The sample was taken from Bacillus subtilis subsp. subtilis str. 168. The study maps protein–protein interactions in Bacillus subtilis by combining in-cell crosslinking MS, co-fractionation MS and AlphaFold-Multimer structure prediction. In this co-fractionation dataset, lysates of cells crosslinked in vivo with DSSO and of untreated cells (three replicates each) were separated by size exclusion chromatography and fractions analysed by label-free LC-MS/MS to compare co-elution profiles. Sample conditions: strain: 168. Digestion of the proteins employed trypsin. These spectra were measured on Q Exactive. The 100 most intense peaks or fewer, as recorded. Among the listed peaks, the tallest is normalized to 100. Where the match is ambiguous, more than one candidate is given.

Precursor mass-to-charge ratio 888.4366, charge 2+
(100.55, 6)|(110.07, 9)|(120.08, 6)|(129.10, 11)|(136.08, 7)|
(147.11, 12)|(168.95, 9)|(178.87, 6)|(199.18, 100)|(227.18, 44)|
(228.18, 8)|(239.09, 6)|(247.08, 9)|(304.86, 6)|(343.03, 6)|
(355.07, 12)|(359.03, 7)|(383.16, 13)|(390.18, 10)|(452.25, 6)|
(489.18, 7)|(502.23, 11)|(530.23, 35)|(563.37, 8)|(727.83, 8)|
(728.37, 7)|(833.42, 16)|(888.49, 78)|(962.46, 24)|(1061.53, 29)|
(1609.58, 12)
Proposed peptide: LIMDGNAVETIQTHFS, probable
Modifications: none | Theoretical neutral mass: 1774.8560 Da | Precursor mass error: +1.5 ppm | Matched intensity: 48% | Bond coverage: 5 of 15 | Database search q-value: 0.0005 | Protein: Adapter protein MecA 2 (mecB, P50734) | Protein positions: 179-194 | Protein's organism: Bacillus subtilis
What each peak is: a2 = 199.18 | b2 = 227.18 | y9 = 1061.53 | y8 = 962.46 | y7 = 833.42 | y3 = 390.18 | immonium H = 110.07 | internal MD = 247.08 | b2 M+1 = 228.18 | immonium F = 120.08